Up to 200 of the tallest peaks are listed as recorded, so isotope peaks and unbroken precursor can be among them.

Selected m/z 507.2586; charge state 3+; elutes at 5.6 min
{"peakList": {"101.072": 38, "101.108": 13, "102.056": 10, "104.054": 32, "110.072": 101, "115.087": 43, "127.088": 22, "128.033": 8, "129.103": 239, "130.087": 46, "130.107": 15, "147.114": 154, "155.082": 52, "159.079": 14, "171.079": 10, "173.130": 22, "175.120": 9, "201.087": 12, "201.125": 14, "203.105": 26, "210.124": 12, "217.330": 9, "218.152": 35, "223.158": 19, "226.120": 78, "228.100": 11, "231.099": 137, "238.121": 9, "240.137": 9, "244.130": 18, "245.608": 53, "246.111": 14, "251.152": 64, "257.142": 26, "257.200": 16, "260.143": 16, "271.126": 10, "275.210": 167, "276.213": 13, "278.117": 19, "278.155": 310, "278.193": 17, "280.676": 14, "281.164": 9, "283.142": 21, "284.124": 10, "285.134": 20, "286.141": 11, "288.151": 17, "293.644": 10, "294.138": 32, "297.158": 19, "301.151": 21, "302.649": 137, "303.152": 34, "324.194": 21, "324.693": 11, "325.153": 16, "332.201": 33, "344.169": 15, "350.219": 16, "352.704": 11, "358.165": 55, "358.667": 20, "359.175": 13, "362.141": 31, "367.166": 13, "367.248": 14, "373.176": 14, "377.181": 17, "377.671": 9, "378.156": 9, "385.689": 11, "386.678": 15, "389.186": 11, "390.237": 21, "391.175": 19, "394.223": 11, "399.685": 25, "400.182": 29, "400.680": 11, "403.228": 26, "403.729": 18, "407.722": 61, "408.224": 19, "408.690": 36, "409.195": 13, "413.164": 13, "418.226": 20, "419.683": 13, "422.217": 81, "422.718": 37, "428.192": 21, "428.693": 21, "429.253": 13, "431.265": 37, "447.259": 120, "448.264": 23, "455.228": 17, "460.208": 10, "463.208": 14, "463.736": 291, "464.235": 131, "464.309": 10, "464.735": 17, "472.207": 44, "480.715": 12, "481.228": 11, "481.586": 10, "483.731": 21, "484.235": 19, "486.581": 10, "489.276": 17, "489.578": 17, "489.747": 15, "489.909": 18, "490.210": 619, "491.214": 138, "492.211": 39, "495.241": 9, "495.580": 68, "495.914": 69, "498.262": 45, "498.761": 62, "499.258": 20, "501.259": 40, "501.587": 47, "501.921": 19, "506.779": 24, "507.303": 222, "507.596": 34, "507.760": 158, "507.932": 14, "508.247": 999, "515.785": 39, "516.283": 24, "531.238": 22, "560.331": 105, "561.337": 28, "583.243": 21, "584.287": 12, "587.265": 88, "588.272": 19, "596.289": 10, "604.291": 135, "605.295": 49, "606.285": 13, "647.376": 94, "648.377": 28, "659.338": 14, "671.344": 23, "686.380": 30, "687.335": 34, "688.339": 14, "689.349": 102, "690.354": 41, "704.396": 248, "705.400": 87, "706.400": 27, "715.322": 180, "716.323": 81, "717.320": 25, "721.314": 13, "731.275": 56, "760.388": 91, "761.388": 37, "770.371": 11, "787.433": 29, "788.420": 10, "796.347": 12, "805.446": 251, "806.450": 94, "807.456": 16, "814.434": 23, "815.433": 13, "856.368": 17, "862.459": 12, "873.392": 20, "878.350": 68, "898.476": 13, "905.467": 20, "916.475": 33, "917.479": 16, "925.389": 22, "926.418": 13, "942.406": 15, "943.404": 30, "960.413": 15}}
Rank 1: MRSDPQTGSLGDKK
Match confidence: 0.99
Lower-ranked matches: none found
Modified residues: none
Molecular formula: C61H106N20O23S
Calculated mass: 1518.7460 Da
Error: +5.2 ppm
Matched intensity: 44%
From protein: Major facilitator super MFS 1 (DEACI_1550, A0A8S0XXB1)
Residues: 1-14
Taxon: Acididesulfobacillus acetoxydans
Observed mass: 1518.754 Da
Assigned peaks: 490.210 = b4; 805.446 = y8; 704.396 = y7; 129.103 = y1-18; 715.322 = b6; 275.210 = y2; 147.114 = y1; 491.214 = b4 M+1; 447.259 = y4; 806.450 = y8 M+1; 647.376 = y6; 760.388 = parent^2; 587.265 = b5; 705.400 = y7 M+1; 716.323 = b6 M+1; 226.120 = internal PQ; 358.165 = b6^2; 245.608 = b4^2; 501.587 = parent-17^3; 130.087 = y1-17; 472.207 = b9-17^2; 501.259 = parent-18^3; 515.785 = y10^2; 101.072 = imm Q; 408.690 = b7^2; 687.335 = b13^2; 916.475 = y9-17; 104.054 = imm M; 294.138 = b5^2; 686.380 = y7-18; 943.404 = b9-17; 787.433 = y8-18; 648.377 = y6 M+1; 706.400 = y7 M+2; 403.228 = y8^2; 717.320 = b6 M+2; 399.685 = b7-18^2; 516.283 = y10^2 M+1; 448.264 = y4 M+1; 173.130 = internal SL-28; 301.151 = internal GDK; 324.194 = y6^2; 428.192 = b8-18^2; 390.237 = y3; 428.693 = b8-18^2 M+1; 358.667 = b6^2 M+1; 873.392 = b8; 588.272 = b5 M+1; 501.921 = parent-17^3 M+1; 403.729 = y8^2 M+1; 244.130 = internal DK; 856.368 = b8-17; 288.151 = b2; 257.200 = y2-18; 917.479 = y9-17 M+1; 807.456 = y8 M+2; 130.107 = y1-18 M+1; 280.676 = y5^2; 246.111 = internal TGS; 201.125 = internal SL; 373.176 = internal SLGD; 429.253 = y4-18; 101.108 = imm K; 276.213 = y2 M+1; 409.195 = b7^2 M+1; 480.715 = b9^2; 324.693 = y6^2 M+1; 352.704 = y7^2; 286.141 = internal LGD; 228.100 = internal TGS-18; 394.223 = y8-18^2; 271.126 = b2-17; 788.420 = y8-17

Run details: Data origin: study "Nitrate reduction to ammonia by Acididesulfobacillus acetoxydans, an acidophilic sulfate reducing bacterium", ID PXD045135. The sample comes from Acididesulfobacillus acetoxydans. Conditions of this sample: strain: DSM 29876; material: cells; medium: anoxic basal medium with glycerol and yeast extract; time: mid-exponential phase; treatment: nitrate as electron acceptor (20 mM nitrate). The digesting enzyme was trypsin. Data were collected with HCD fragmentation on Orbitrap Exploris 480.